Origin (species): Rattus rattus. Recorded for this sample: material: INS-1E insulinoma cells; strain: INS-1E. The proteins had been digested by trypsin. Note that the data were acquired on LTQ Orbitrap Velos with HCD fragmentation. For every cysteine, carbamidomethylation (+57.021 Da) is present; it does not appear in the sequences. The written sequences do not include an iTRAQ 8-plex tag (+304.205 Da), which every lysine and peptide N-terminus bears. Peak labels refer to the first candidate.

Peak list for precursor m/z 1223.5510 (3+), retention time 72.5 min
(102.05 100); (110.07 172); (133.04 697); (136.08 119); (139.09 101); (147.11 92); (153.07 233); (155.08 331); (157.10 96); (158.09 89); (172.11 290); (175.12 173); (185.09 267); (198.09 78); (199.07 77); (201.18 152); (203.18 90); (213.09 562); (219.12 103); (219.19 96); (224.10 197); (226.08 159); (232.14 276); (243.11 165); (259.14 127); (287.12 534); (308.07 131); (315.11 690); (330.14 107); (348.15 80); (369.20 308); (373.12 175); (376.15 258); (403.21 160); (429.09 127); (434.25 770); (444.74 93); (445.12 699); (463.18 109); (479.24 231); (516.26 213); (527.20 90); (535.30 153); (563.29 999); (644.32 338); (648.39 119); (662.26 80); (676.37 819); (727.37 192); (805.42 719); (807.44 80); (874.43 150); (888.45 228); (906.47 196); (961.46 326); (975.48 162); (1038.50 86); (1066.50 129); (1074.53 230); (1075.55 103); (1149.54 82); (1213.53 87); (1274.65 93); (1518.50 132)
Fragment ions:
| m/z | ion |
|---|---|
| 102.05 | Imm-E |
| 110.07 | Imm-H |
| 133.04 | Imm-C(cam) |
| 136.08 | Imm-Y |
| 158.09 | y1-17 |
| 175.12 | y1 |
| 232.14 | y2 |
| 315.11 | int. PGC |
| 330.14 | int. NQS |
| 369.20 | y3 |
| 373.12 | int. CPD |
| 376.15 | int. PDY |
| 434.25 | b1 |
| 463.18 | int. PDYS |
| 516.26 | y4 |
| 535.30 | a2 |
| 563.29 | b2 |
| 644.32 | y6 |
| 648.39 | a3 |
| 676.37 | b3 |
| 727.37 | y7-64 |
| 805.42 | b4 |
| 874.43 | y8-64 |
| 888.45 | b5-18 |
| 906.47 | b5 |
| 961.46 | y9-64 |
| 1038.50 | a6 |
| 1066.50 | b6 |
| 1074.53 | y10-64 |
| 1075.55 | y10-64 M+1 |
| 1149.54 | b7-64 |
| 1213.53 | b7 |
| 1274.65 | y12-64 |
Sequence: EELETCM(+15.99)VNQSPGCPDYSILSFM(+15.99)GAFHGR - very likely
Mods: oxidation on M7 and oxidation on M23 | Theoretical neutral mass: 3667.6358 Da | Error: -1.3 ppm | Share of listed intensity explained: 62% | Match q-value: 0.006 | Precursor neutral mass: 3667.631 Da | Stretches of unproven order: V8-M23, G24-A25